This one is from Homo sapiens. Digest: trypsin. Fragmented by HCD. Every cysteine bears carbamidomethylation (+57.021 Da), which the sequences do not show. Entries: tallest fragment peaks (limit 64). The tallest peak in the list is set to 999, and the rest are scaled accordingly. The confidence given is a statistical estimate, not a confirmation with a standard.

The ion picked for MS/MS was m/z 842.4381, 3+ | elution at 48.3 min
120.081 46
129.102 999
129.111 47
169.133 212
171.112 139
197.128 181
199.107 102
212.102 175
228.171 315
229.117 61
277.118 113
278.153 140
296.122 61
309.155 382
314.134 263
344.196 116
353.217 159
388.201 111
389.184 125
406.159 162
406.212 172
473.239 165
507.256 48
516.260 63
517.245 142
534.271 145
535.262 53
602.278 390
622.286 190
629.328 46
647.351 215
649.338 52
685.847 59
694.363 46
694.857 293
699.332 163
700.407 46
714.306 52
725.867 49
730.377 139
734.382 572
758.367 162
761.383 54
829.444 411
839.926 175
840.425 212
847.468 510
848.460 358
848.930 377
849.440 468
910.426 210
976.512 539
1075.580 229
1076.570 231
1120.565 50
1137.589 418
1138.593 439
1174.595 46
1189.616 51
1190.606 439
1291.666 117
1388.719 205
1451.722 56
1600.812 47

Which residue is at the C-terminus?
Lysine, symbol K.

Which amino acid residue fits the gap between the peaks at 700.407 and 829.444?
The observed gap, 129.037, agrees with the residue mass of glutamate (E), 129.043.

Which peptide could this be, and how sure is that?
VKPVFEEPPNPTN[Deamidated]VEISLQQMK
Certainty: 99%

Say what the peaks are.
y2 = 278.153, y3 = 406.212, y4 = 534.271, y5 = 647.351, y6 = 734.382, y7 = 847.468, y8 = 976.512, y9 = 1075.580, y10 = 1190.606, y11 = 1291.666, y12 = 1388.719, y12²⁺ = 694.857, y15²⁺ = 848.930, b2 = 228.171, b6 = 700.407, b7 = 829.444, b10 = 1137.589, b13²⁺ = 725.867, b15²⁺ = 839.926, y1-H2O = 129.102, y3-H2O = 388.201, y3-NH3 = 389.184, y4-H2O = 516.260, y4-NH3 = 517.245, y12-H2O²⁺ = 685.847, y15-NH3²⁺ = 840.425, b10-NH3 = 1120.565, PV-CO internal = 169.133, PT-CO internal = 171.112, PV internal = 197.128, PT internal = 199.107, PN internal = 212.102, VE internal = 229.117, FE internal = 277.118, PTN[Deamidated]-H2O internal = 296.122, PPN internal = 309.155, PTN[Deamidated] internal = 314.134, PVF internal = 344.196, FEE internal = 406.159, PVFE internal = 473.239, PPNPT internal = 507.256, PVFEE internal = 602.278, PPNPTN[Deamidated] internal = 622.286, PVFEEP internal = 699.332, F immonium = 120.081, b10 13C = 1138.593